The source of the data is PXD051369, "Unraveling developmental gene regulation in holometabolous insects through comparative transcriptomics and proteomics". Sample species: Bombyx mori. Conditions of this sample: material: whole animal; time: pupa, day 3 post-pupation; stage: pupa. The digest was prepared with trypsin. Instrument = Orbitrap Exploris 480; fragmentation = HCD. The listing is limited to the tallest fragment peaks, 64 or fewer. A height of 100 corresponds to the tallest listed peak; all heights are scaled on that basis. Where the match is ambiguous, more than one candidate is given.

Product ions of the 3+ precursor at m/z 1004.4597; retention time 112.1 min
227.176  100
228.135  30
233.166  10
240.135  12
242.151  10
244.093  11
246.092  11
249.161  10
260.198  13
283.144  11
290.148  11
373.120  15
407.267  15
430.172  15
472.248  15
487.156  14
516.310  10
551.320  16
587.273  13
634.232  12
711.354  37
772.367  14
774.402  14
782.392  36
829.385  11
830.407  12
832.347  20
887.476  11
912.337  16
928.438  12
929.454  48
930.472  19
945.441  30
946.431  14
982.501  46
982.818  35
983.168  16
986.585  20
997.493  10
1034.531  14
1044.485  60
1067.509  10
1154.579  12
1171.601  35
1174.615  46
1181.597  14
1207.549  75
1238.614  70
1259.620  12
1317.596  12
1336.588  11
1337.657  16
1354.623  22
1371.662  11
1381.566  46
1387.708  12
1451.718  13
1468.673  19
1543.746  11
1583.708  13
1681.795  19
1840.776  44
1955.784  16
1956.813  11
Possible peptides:
1. LLLNMDEKVDPC[+57.0215]DNFYDFAC[+57.0215]GSFLK	high, 99%
Modifications: carbamidomethylation on C12 and carbamidomethylation on C20
Chemical formula: C134H199N31O42S3
Precursor error: +0.7 ppm
Bond coverage: 14 of 24
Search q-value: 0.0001
Annotation:
227.176  100 = b2+
228.135  30 = internal LN
233.166  10 = ?
240.135  12 = ?
242.151  10 = ?
244.093  11 = ?
246.092  11 = internal NM
249.161  10 = ?
260.198  13 = y2+
283.144  11 = ?
290.148  11 = ?
373.120  15 = internal DPC[+57.0215]
407.267  15 = y3+
430.172  15 = ?
472.248  15 = ?
487.156  14 = ?
516.310  10 = ?
551.320  16 = y5+
587.273  13 = ?
634.232  12 = internal PC[+57.0215]DNF
711.354  37 = y6+
772.367  14 = b13++
774.402  14 = ?
782.392  36 = y7+
829.385  11 = b14++
830.407  12 = ?
832.347  20 = ?
887.476  11 = ?
912.337  16 = ?
928.438  12 = ?
929.454  48 = y8+
930.472  19 = ?
945.441  30 = ?
946.431  14 = ?
982.501  46 = ?
982.818  35 = ?
983.168  16 = ?
986.585  20 = ?
997.493  10 = ?
1034.531  14 = ?
1044.485  60 = y9+
1067.509  10 = ?
1154.579  12 = b10-NH3+
1171.601  35 = b10+
1174.615  46 = ?
1181.597  14 = ?
1207.549  75 = y10+
1238.614  70 = ?
1259.620  12 = ?
1317.596  12 = ?
1336.588  11 = ?
1337.657  16 = ?
1354.623  22 = y11+
1371.662  11 = ?
1381.566  46 = ?
1387.708  12 = ?
1451.718  13 = ?
1468.673  19 = y12+
1543.746  11 = ?
1583.708  13 = y13+
1681.795  19 = ?
1840.776  44 = y15+
1955.784  16 = y16+
1956.813  11 = ?